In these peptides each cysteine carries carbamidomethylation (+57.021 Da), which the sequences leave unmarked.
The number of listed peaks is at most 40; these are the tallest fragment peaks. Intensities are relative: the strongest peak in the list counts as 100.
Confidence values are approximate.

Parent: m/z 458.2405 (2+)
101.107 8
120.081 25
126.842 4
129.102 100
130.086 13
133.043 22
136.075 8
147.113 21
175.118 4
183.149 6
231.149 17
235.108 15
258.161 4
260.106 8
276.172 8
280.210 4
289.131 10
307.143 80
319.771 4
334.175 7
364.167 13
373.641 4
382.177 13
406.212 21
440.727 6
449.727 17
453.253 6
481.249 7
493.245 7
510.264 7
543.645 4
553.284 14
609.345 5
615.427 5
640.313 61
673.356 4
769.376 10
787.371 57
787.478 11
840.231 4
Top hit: KFSFVCK, 99%
Mods: only the fixed ones; Intensity explained: 86%; Backbone bonds with an ion: 6 of 6; Residues the ladder does not order: none
Ion assignments:
ion	m/z
y1	147.113
y2	307.143
y3	406.212
y4	553.284
y5	640.313
y6	787.371
b2	276.172
b4	510.264
b5	609.345
b6	769.376
y1-18	129.102
y1-17	130.086
y2-18	289.131
b2-18	258.161
b4-17	493.245
a1	101.107
precursor-17^2	449.727
int(FS)	235.108
int(VC)	260.106
int(SFV)	334.175
int(FSF-18)	364.167
int(FSF)	382.177
int(FSFV)	481.249
imm F	120.081
imm C(cam)	133.043

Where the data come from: Sample from Homo sapiens. Fragmentation technique: HCD.